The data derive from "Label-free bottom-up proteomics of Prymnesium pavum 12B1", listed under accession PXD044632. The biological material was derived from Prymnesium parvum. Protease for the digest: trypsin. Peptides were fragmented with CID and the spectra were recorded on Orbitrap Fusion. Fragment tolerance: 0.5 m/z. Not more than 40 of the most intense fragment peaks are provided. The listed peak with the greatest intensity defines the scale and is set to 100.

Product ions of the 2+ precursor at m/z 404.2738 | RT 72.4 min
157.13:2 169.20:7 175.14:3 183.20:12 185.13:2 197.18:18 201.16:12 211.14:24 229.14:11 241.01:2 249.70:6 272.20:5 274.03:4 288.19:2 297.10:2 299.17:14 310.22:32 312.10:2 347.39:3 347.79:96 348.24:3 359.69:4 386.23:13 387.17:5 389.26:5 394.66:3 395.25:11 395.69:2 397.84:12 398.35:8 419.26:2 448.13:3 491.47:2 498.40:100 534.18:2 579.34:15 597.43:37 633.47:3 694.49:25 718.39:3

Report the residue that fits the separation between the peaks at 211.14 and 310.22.
Gap: 99.08 | Match: valine (V) | Residue mass: 99.07

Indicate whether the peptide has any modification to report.
The answer is no.

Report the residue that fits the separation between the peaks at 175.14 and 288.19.
Observed 113.05, residue mass 113.08, matched to leucine or isoleucine (L/I).

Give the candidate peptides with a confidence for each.
1) IPVPILR (confidence 0.99)

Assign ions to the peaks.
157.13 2 y1-H2O
169.20 7 unknown
175.14 3 y1
183.20 12 a2
185.13 2 unknown
197.18 18 unknown
201.16 12 unknown
211.14 24 b2
229.14 11 unknown
241.01 2 unknown
249.70 6 y4(2+)
272.20 5 unknown
274.03 4 unknown
288.19 2 y2
297.10 2 unknown
299.17 14 y5(2+)
310.22 32 b3
312.10 2 unknown
347.39 3 unknown
347.79 96 y6(2+)
348.24 3 unknown
359.69 4 unknown
386.23 13 unknown
387.17 5 unknown
389.26 5 b4-H2O
394.66 3 unknown
395.25 11 parent-H2O(2+)
395.69 2 unknown
397.84 12 unknown
398.35 8 unknown
419.26 2 unknown
448.13 3 unknown
491.47 2 unknown
498.40 100 y4
534.18 2 unknown
579.34 15 unknown
597.43 37 y5
633.47 3 b6
694.49 25 y6
718.39 3 unknown